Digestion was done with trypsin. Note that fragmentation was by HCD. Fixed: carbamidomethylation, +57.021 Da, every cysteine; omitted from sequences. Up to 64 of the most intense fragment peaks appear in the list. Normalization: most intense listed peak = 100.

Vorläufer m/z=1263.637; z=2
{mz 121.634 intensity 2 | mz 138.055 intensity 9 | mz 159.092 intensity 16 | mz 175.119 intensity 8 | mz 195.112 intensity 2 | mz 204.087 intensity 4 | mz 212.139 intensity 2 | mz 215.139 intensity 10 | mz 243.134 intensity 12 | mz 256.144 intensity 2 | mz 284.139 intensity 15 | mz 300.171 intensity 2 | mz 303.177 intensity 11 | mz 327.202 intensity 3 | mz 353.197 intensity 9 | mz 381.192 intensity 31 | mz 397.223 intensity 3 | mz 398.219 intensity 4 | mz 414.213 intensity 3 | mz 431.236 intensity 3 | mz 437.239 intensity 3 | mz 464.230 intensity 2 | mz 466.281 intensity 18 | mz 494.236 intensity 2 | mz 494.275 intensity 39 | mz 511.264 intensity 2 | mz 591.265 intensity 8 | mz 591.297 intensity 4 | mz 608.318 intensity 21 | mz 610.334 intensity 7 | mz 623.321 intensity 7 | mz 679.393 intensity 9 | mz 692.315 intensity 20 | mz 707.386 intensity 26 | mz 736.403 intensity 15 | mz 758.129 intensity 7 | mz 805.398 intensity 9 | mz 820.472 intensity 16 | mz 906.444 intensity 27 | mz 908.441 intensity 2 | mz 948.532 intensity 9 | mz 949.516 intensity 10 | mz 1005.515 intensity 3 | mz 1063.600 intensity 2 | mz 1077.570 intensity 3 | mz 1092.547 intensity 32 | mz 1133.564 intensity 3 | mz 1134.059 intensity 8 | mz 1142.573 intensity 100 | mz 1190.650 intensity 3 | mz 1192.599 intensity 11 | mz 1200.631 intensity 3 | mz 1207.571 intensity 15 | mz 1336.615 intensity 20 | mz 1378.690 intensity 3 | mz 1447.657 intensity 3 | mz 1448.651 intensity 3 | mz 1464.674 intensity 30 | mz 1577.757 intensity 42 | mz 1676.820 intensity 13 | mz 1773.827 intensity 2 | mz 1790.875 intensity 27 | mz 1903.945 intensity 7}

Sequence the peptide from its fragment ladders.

Neutral precursor mass: 2525.259 Da, from m/z 1263.637 at charge 2+.

y series | from C-terminus | start H2O + H+ (19.018):
y1 175.119: +156.101 = R
y(n) 303.177: +128.058 = tentatively Q, or A + G, order unknown
y(n) 431.236: +128.059 = Q
y(n) 591.265: +160.029 = C(+57.02)
y(n) 692.315: +101.050 = T
y(n) 805.398: +113.083 = L/I
y(n) 906.444: +101.046 = T
y(n) 1005.515: +99.071 = V
y(n) 1092.547: +87.032 = S
y(n) 1207.571: +115.024 = D
y(n) 1336.615: +129.044 = E
y(n) 1464.674: +128.059 = Q
y(n) 1577.757: +113.083 = L/I
y(n) 1676.820: +99.063 = V
y(n) 1790.875: +114.055 = N
y(n) 1903.945: +113.070 = L/I
Intact peptide (MH+) less the final y ion: 622.32 = an unread stretch

With a proton (1.007) as the starting point, the b ladder from the N-terminus reads:
b2 243.134: +242.127 = tentatively E + L/I, or K + N, order unknown
b4 437.239: +194.105 = a gap consistent with P + P
b5 623.321: +186.082 = W
b6 736.403: +113.082 = L/I
b8 949.516: +213.113 = tentatively G + R, or N + V, order unknown
b10 1190.650: +241.134 = tentatively L/I + Q, order unknown

Together the steps give [242.127][194.105]WLNVLQEDSVTLTCQ[128.058]R, with each open stretch written as its mass. Leu and Ile weigh the same, so both are written L.

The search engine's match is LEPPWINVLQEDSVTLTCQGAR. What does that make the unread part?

242.127 = LE (calculated 242.127)
194.105 = PP (calculated 194.106)
128.058 = GA (calculated 128.059)
Its calculated mass is 2525.258 Da, and the precursor gives 2525.259.

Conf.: firm, 99%
Matched peaks:
  159.092 imm(W)
  175.119 y1
  195.112 int PP
  215.139 a2
  243.134 b2
  256.144 int PW-CO
  284.139 int PW
  300.171 int WI
  303.177 y3
  327.202 int INV
  381.192 int PPW
  397.223 int PWI
  414.213 y4-NH3
  431.236 y4
  437.239 b4
  494.275 int PPWI
  511.264 int PWIN
  591.265 y5
  608.318 int PPWIN
  610.334 int PWINV
  623.321 b5
  692.315 y6
  707.386 int PPWINV
  736.403 b6
  805.398 y7
  906.444 y8
  949.516 b8
  1005.515 y9
  1092.547 y10
  1133.564 y20-H2O++
  1134.059 y20-NH3++
  1142.573 y20++
  1190.650 b10
  1207.571 y11
  1336.615 y12
  1447.657 y13-NH3
  1448.651 y13-NH3 isotope
  1464.674 y13
  1577.757 y14
  1676.820 y15
  1790.875 y16
  1903.945 y17